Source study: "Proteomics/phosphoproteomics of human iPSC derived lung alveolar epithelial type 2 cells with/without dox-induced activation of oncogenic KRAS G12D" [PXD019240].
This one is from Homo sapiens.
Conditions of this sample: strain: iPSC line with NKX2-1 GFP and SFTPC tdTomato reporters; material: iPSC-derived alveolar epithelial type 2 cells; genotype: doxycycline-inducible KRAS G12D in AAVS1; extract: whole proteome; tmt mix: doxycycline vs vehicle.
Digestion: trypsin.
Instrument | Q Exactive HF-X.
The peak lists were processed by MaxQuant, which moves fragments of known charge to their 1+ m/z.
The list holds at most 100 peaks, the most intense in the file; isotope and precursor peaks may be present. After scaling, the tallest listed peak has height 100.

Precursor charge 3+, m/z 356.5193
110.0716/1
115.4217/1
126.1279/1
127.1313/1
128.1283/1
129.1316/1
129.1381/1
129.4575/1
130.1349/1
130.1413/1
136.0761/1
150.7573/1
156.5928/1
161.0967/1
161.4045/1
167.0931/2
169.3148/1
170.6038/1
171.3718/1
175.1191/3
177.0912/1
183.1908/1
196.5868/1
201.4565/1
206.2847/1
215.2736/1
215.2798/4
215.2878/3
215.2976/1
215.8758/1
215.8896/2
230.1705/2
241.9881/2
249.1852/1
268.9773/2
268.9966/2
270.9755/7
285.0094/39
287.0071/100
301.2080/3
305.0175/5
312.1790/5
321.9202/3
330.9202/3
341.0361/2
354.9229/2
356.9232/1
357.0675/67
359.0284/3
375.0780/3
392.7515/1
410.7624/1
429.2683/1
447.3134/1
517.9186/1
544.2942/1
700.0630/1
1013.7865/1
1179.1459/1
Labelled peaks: 175.1191 y1, 312.1790 y2, 156.5928 y2²⁺, 301.2080 b1, 429.2683 b2, 544.2942 b3, 110.0716 H immonium, 230.1705 tag ion, 126.1279 reporter, 127.1313 reporter, 128.1283 reporter, 129.1316 reporter, 129.1381 reporter, 130.1349 reporter, 130.1413 reporter
What it could be:
- [TMT6plex]-AQDPDHR (0.90)
Chemical formula: C41[13C]4H71N14[15N]O15; Precursor mass error: +0.2 ppm; Share of listed intensity explained: 8%; Bonds covered: 5 of 6; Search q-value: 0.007; Protein match: Ceramide transfer protein (CERT1, Q9Y5P4); Species: Homo sapiens; Observed mass: 1066.536 Da